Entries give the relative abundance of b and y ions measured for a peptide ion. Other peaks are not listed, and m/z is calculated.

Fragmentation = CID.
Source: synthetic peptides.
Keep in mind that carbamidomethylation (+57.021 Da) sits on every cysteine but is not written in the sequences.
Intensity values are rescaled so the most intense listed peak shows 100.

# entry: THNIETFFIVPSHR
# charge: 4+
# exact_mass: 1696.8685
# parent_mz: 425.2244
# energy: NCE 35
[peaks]
175.119 2 y1; 233.624 17 b4++; 239.114 4 b2; 248.635 48 y4++; 285.833 26 y7+++;
298.145 30 b5++; 312.178 5 y2; 334.855 34 y8+++; 348.669 18 b6++; 353.157 4 b3;
354.711 28 y6++; 399.210 35 y3; 411.552 15 y10+++; 428.245 4 y7++; 449.247 1 y11+++;
466.241 11 b4; 487.261 25 y12+++; 495.738 7 b8++; 496.263 100 y4; 501.780 38 y8++;
552.280 77 b9++; 595.283 24 b5; 616.825 2 y10++; 696.331 10 b6; 843.400 4 b7

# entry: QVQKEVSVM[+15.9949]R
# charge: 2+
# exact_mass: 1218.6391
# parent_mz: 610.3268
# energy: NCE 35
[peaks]
496.763 40 y8++; 508.255 80 y4; 736.366 100 y6; 864.461 60 y7; 992.519 40 y8

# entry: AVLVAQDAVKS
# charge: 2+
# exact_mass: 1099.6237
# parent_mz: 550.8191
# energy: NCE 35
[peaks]
171.113 3 b2; 234.145 19 y2; 284.197 12 b3; 333.213 6 y3; 383.265 13 b4;
404.250 2 y4; 454.302 9 b5; 465.766 13 y9++; 498.298 37 b10++; 515.301 2 y10++;
519.277 7 y5; 582.361 10 b6; 647.336 9 y6; 697.388 4 b7; 718.373 29 y7;
768.425 8 b8; 817.441 18 y8; 867.493 100 b9; 930.525 14 y9; 995.588 4 b10

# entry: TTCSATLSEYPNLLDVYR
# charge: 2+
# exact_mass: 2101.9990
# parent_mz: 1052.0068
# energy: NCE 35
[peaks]
338.182 3 y2; 437.251 5 y3; 521.202 2 b5; 552.278 13 y4; 622.250 2 b6;
665.362 9 y5; 735.334 4 b7; 778.446 3 y6; 822.366 2 b8; 892.489 4 y7;
951.409 11 b9; 989.541 100 y8; 1114.472 11 b10; 1152.605 60 y9; 1281.647 22 y10;
1368.679 59 y11; 1438.652 3 b13; 1481.763 10 y12; 1551.736 5 b14; 1582.811 9 y13;
1653.848 2 y14; 1666.763 2 b15; 1740.880 2 y15; 1765.831 3 b16; 1928.895 1 b17

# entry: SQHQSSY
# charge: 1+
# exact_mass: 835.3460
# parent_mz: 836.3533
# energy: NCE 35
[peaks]
353.157 20 b3; 481.215 57 b4; 484.204 8 y4; 568.247 46 b5; 621.263 100 y5;
655.279 48 b6

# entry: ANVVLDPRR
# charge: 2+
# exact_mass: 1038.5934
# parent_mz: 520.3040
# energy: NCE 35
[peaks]
175.119 9 y1; 186.087 7 b2; 272.154 5 y4++; 285.156 17 b3; 328.696 3 y5++;
378.230 6 y6++; 384.224 11 b4; 427.764 8 y7++; 428.273 100 y3; 484.785 4 y8++;
497.308 11 b5; 543.300 4 y4; 612.335 22 b6; 656.384 7 y5; 755.452 4 y6;
865.489 5 b8

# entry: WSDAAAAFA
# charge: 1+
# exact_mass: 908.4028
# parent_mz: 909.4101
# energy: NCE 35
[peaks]
389.146 2 b3; 450.235 1 y5; 460.183 2 b4; 531.220 6 b5; 602.257 13 b6;
636.299 2 y7; 673.294 43 b7; 820.362 100 b8

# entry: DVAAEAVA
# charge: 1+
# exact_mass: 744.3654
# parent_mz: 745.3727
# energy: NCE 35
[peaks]
357.177 1 b4; 486.219 4 b5; 531.277 1 y6; 557.257 23 b6; 656.325 100 b7